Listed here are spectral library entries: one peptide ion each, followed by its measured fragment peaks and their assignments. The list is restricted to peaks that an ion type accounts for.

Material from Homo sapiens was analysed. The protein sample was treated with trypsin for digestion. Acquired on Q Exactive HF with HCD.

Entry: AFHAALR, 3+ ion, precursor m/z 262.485
86.097 -> I=0.11 [imm(L/I)]
110.072 -> I=0.42 [imm(H)]
120.081 -> I=0.27 [imm(F)]
158.094 -> I=0.04 [y1-NH3]
175.120 -> I=0.22 [y1]
257.141 -> I=0.22 [int(FH-CO)]
271.179 -> I=0.05 [y2-NH3]
284.173 -> I=1.00 [y5(2+)]
285.136 -> I=0.46 [int(FH)]
288.203 -> I=0.09 [y2]
356.173 -> I=0.07 [b3]
357.707 -> I=0.12 [y6(2+)]
359.240 -> I=0.22 [y3]
427.211 -> I=0.03 [b4]
430.278 -> I=0.99 [y4]
567.341 -> I=0.05 [y5]
Assignment confidence: very high, 99%

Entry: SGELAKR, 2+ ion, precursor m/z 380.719
60.045 -> I=0.29 [a1]
84.045 -> I=0.41 [imm(E-H2O)]
84.082 -> I=1.00 [imm(K-NH3)]
86.097 -> I=0.22 [imm(L/I)]
102.056 -> I=0.41 [imm(E)]
112.087 -> I=0.09 [imm(R-NH3)]
117.066 -> I=0.18 [a2]
145.061 -> I=0.38 [b2]
158.093 -> I=0.10 [y1-NH3]
175.119 -> I=0.78 [y1]
244.171 -> I=0.12 [y4(2+)]
274.104 -> I=0.35 [b3]
299.688 -> I=0.31 [y5-H2O(2+)]
303.214 -> I=0.18 [y2]
308.692 -> I=0.12 [y5(2+)]
337.203 -> I=0.37 [y6(2+)]
371.715 -> I=0.25 [precursor-H2O(2+)]
372.207 -> I=0.15 [precursor-NH3(2+)]
374.252 -> I=0.48 [y3]
487.336 -> I=0.49 [y4]
616.379 -> I=0.13 [y5]
Assignment confidence: very high, 99%

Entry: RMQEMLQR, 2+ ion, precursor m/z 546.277
84.045 -> I=0.08 [imm(E-H2O)]
86.097 -> I=0.25 [imm(L/I)]
101.071 -> I=0.11 [imm(Q)]
102.055 -> I=0.06 [imm(E)]
104.053 -> I=0.07 [imm(M)]
112.088 -> I=0.15 [imm(R-NH3)]
157.109 -> I=0.10 [y1-H2O]
158.093 -> I=0.12 [y1-NH3]
175.120 -> I=0.69 [y1]
286.150 -> I=0.08 [y2-NH3]
537.271 -> I=0.07 [precursor-H2O(2+)]
537.764 -> I=1.00 [precursor-NH3(2+)]
676.286 -> I=0.20 [b5]
761.387 -> I=0.12 [a6]
772.351 -> I=0.05 [b6-NH3]
789.378 -> I=0.25 [b6]
804.403 -> I=0.08 [y6]
889.441 -> I=0.12 [a7]
917.433 -> I=0.27 [b7]
935.448 -> I=0.22 [y7]
Assignment confidence: very high, 99%

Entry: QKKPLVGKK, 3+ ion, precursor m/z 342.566
72.082 -> I=0.24 [imm(V)]
84.045 -> I=0.09 [imm(Q-NH3)]
84.082 -> I=0.63 [imm(K-NH3)]
86.097 -> I=0.14 [imm(L/I)]
101.072 -> I=0.04 [a1]
101.108 -> I=0.04 [imm(K)]
129.103 -> I=1.00 [y1-H2O]
130.087 -> I=0.15 [y1-NH3]
147.113 -> I=0.23 [y1]
183.150 -> I=0.06 [int(PL-CO)]
186.124 -> I=0.32 [int(GK)]
211.145 -> I=0.05 [int(PL)]
216.153 -> I=0.04 [y4(2+)]
232.654 -> I=0.03 [b4-H2O(2+)]
239.151 -> I=0.10 [b2-H2O]
240.134 -> I=0.08 [b2-NH3]
257.198 -> I=0.03 [y2-H2O]
285.193 -> I=0.06 [int(VGK)]
289.195 -> I=0.14 [b5-H2O(2+)]
289.688 -> I=0.07 [b5-NH3(2+)]
310.213 -> I=0.02 [int(PLV)]
314.220 -> I=0.06 [y3-H2O]
321.222 -> I=0.05 [y6(2+)]
332.230 -> I=0.35 [y3]
336.563 -> I=0.36 [precursor-H2O(3+)]
336.893 -> I=0.62 [precursor-NH3(3+)]
338.730 -> I=0.08 [b6-H2O(2+)]
367.243 -> I=0.04 [b3-H2O]
368.231 -> I=0.05 [b3-NH3]
385.269 -> I=0.03 [y7(2+)]
413.289 -> I=0.05 [y4-H2O]
431.298 -> I=0.38 [y4]
431.783 -> I=0.05 [b8-NH3(2+)]
440.294 -> I=0.12 [b8(2+)]
465.286 -> I=0.03 [b4-NH3]
495.330 -> I=0.02 [int(PLVGK)]
513.342 -> I=0.03 [precursor(2+)]
544.382 -> I=0.05 [y5]
578.369 -> I=0.08 [b5-NH3]
641.435 -> I=0.07 [y6]
Assignment confidence: very high, 99%

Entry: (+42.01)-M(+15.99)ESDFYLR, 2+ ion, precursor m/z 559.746
84.045 -> I=0.06 [imm(E-H2O)]
86.097 -> I=0.20 [imm(L/I)]
88.040 -> I=0.05 [imm(D)]
102.056 -> I=0.06 [imm(E)]
112.088 -> I=0.04 [imm(R-NH3)]
120.081 -> I=0.15 [imm(F)]
136.077 -> I=0.04 [imm(Y)]
158.093 -> I=0.04 [y1-NH3]
162.059 -> I=0.13 [a1]
175.119 -> I=0.34 [y1]
190.054 -> I=1.00 [b1]
203.067 -> I=0.04 [int(SD)]
255.098 -> I=0.07 [b2-CH4SO]
271.178 -> I=0.06 [y2-NH3]
288.204 -> I=0.08 [y2]
314.098 -> I=0.03 [int(ESD-H2O)]
319.095 -> I=0.04 [b2]
332.109 -> I=0.03 [int(ESD)]
434.244 -> I=0.04 [y3-NH3]
451.267 -> I=0.15 [y3]
527.745 -> I=0.12 [precursor-CH4SO(2+)]
598.337 -> I=0.35 [y4]
713.363 -> I=0.18 [y5]
800.396 -> I=0.31 [y6]
911.427 -> I=0.16 [y7-H2O]
929.438 -> I=0.72 [y7]
Assignment confidence: very high, 99%

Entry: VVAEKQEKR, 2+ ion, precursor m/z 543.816
84.082 -> I=0.14 [imm(K-NH3)]
171.114 -> I=0.05 [int(VA)]
171.150 -> I=0.84 [a2]
175.119 -> I=0.69 [y1]
199.145 -> I=0.47 [b2]
201.087 -> I=0.05 [int(AE)]
270.181 -> I=0.14 [b3]
303.215 -> I=0.30 [y2]
344.709 -> I=0.09 [y5(2+)]
399.226 -> I=0.05 [b4]
400.225 -> I=0.07 [y6-H2O(2+)]
409.229 -> I=0.12 [y6(2+)]
432.258 -> I=0.06 [y3]
436.241 -> I=0.05 [y7-NH3(2+)]
444.750 -> I=0.79 [y7(2+)]
494.284 -> I=0.48 [y8(2+)]
560.317 -> I=0.24 [y4]
655.384 -> I=0.04 [b6]
688.410 -> I=0.29 [y5]
784.427 -> I=0.07 [b7]
817.455 -> I=0.24 [y6]
871.471 -> I=0.06 [y7-NH3]
888.492 -> I=1.00 [y7]
987.565 -> I=0.06 [y8]
Assignment confidence: very high, 99%